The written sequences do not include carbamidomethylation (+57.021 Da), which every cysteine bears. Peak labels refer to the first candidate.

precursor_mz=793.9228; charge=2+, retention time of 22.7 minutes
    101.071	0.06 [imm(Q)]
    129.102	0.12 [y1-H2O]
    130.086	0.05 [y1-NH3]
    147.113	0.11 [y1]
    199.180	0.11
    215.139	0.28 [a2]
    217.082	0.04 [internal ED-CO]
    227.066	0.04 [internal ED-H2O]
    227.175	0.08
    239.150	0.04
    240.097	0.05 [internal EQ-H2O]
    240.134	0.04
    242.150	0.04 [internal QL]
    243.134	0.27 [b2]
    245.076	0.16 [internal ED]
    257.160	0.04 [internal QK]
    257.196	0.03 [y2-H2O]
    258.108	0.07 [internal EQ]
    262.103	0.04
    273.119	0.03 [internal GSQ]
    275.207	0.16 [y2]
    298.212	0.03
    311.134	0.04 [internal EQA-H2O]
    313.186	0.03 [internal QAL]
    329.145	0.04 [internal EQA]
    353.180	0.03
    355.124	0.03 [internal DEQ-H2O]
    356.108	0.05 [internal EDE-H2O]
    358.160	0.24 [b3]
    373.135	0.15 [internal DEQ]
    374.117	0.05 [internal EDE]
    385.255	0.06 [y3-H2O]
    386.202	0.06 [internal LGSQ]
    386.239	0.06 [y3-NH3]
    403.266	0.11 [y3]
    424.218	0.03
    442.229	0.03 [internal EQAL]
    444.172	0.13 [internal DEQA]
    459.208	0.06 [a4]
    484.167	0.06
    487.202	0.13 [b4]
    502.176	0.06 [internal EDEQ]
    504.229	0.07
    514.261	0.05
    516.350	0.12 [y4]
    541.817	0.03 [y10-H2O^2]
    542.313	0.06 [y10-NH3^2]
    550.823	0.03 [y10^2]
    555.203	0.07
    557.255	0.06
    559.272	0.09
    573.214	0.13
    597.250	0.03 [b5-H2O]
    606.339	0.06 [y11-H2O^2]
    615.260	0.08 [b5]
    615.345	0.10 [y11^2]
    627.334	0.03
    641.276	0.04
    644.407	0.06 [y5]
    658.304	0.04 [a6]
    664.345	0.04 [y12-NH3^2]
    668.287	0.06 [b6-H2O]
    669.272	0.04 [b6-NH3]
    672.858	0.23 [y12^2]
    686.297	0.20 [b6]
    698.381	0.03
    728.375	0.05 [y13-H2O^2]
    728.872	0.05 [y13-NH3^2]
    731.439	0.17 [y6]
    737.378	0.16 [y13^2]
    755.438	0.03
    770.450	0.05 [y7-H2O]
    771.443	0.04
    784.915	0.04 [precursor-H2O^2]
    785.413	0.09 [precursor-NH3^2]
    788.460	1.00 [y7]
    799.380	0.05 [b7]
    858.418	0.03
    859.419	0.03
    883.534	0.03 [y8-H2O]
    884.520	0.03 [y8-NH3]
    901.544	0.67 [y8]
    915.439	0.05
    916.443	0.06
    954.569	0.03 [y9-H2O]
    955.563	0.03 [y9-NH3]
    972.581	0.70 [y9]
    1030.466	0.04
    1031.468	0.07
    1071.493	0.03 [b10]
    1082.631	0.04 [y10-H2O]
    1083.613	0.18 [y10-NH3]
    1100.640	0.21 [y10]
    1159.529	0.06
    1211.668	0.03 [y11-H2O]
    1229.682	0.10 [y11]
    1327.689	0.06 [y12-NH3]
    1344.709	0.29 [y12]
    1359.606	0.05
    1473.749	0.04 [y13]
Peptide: IEDEQALGSQLQKK (0.99)
Modifications: none | Molecular formula: C67H115N19O25 | Monoisotopic mass: 1585.8312 Da | Error: -0.1 ppm | Backbone bonds with an ion: 13 of 13 | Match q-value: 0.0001 | Protein match: Myosin-7 (MYH7, P12883) | Protein positions: 1094-1107 | Taxon: Homo sapiens | Precursor neutral mass: 1585.831 Da

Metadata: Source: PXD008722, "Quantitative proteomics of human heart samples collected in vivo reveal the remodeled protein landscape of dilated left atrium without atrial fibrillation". The analysed material came from Homo sapiens. The sample: material: right atrium biopsy; clinical group: mitral valve regurgitation; fraction: 10. Cleaved with trypsin. Acquired on Q Exactive with HCD.